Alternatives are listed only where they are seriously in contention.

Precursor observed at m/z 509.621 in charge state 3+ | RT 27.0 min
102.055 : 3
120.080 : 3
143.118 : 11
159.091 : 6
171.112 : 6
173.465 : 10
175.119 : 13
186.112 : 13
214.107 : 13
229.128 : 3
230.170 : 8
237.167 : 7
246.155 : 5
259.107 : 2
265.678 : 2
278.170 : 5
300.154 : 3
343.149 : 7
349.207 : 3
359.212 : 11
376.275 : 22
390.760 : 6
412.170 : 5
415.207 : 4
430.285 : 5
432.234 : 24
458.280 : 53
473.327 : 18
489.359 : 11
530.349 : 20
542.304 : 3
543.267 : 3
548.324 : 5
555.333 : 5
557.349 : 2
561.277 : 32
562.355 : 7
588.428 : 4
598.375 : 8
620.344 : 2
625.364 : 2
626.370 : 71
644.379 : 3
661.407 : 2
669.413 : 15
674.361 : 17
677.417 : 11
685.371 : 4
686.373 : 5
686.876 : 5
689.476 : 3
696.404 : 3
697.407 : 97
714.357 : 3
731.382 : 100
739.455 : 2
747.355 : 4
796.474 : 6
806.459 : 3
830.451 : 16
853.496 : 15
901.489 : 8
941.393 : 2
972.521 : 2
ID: [TMT6plex]-EVPAAVGLEWAR (99%)
Modified residues: a TMT 6/10/11-plex tag on the N-terminus
Monoisotopic mass: 1525.8456 Da
Share of listed intensity explained: 71%
Precursor neutral mass: 1525.841 Da
Order taken from the database: none
Peak assignments: 731.382 [y6] | 697.407 [b5] | 626.370 [b4] | 458.280 [b2] | 561.277 [y4] | 432.234 [y3] | 674.361 [y5] | 830.451 [y7] | 669.413 [a5] | 853.496 [b7] | 175.119 [y1] | 359.212 [b1] | 143.118 [internal AV-CO] | 598.375 [a4] | 901.489 [y8] | 230.170 [intact tag] | 796.474 [b6] | 159.091 [imm W] | 171.112 [internal AV] | 246.155 [y2] | 430.285 [a2] | 555.333 [b3] | 415.207 [y3-NH3] | 543.267 [y4-H2O] | 102.055 [imm E] | 300.154 [internal GLE] | 229.128 [y2-NH3] | 714.357 [y6-NH3] | 972.521 [y9]

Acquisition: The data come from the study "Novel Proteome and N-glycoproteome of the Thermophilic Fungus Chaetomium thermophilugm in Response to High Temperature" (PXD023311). The sample derives from Thermochaetoides thermophila. The sample: strain: CGMCC 3.17990; material: mycelium; medium: CCM medium; time: 3 days growth; temperature: 30, 50 and 55 °C mixed in one TMT set; fraction: 3. Proteolysis was carried out with trypsin. Acquisition details: instrument Q Exactive Plus, fragmentation HCD.